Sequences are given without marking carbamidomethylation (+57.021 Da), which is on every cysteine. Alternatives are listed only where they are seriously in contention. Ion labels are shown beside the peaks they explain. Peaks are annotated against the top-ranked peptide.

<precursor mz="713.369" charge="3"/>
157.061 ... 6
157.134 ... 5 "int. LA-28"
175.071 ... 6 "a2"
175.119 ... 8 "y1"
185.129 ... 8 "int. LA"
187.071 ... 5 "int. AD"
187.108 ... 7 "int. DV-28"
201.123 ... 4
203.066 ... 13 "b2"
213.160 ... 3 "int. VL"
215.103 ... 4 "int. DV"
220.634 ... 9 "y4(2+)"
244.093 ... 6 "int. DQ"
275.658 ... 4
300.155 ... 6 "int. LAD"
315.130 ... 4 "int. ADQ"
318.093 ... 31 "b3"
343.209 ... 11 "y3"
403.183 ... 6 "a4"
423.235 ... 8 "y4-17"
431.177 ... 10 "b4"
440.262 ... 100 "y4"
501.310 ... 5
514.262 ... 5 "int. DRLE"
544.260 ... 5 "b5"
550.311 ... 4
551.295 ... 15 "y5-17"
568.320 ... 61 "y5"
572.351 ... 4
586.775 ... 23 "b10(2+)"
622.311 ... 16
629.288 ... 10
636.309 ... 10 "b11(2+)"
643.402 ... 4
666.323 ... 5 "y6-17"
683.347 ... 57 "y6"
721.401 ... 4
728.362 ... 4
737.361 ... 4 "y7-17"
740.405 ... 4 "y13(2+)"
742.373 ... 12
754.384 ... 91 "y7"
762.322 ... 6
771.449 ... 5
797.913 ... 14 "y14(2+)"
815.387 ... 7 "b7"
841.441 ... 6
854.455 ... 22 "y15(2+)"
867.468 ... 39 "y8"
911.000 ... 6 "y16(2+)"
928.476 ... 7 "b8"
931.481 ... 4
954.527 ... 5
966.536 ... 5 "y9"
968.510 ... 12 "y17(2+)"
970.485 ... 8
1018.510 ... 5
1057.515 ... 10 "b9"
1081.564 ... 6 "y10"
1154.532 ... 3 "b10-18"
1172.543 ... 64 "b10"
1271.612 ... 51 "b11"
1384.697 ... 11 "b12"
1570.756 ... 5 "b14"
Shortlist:
  SDDLLDRLEDVLADQPPAR (confidence 0.90)
Molecular formula: C90H148N26O34
Theoretical neutral mass: 2137.0651 Da
Backbone bonds with an ion: 16 of 18
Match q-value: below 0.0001
Order taken from the database: S1-D2, P17-A18

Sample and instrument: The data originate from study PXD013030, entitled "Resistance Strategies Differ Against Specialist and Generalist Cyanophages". Sample conditions: organism: Synechococcus; treatment: cyanophage infection. Proteins were digested with trypsin. Fragmentation: HCD; instrument: Q Exactive.